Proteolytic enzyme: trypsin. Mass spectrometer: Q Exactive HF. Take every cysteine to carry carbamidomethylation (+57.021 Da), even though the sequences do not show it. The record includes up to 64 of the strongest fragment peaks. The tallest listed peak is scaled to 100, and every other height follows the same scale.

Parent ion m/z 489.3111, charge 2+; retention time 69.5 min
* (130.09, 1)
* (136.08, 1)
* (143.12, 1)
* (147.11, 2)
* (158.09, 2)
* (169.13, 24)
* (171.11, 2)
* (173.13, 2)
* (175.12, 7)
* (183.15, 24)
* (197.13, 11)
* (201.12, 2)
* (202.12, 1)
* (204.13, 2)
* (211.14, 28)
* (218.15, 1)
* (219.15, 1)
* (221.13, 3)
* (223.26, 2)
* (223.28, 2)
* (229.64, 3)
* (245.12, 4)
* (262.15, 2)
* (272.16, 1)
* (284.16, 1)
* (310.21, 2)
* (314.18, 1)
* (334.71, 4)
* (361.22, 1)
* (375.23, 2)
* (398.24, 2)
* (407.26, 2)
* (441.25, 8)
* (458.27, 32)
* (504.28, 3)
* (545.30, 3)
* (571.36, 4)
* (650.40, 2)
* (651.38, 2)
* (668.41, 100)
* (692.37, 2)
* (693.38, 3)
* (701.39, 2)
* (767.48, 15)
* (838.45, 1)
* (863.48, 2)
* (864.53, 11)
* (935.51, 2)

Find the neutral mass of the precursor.
The m/z less the proton mass (1.00728), all multiplied by 2, is 976.608 Da.

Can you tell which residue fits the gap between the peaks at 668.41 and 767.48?
The residue matching the gap of 99.07 is valine (V), residue mass 99.07.

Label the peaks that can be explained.
175.12 (y1 +R), 262.15 (y2 +S), 361.22 (y3 +V), 458.27 (y4 +P), 229.64 (y4^2+), 571.36 (y5 +I), 668.41 (y6 +P), 334.71 (y6^2+), 767.48 (y7 +V), 864.53 (y8 +P), 211.14 (b2 +IP), 310.21 (b3 +V), 407.26 (b4 +P), 158.09 (y1-NH3), 245.12 (y2-NH3), 441.25 (y4-NH3), 221.13 (y4-NH3^2+), 650.40 (y6-H2O), 651.38 (y6-NH3), 375.23 (y7-H2O^2+), 183.15 (a2), 169.13 (int. PV-CO), 197.13 (int. PV), 284.16 (int. PVS)

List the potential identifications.
IPVPIPVSR (firm)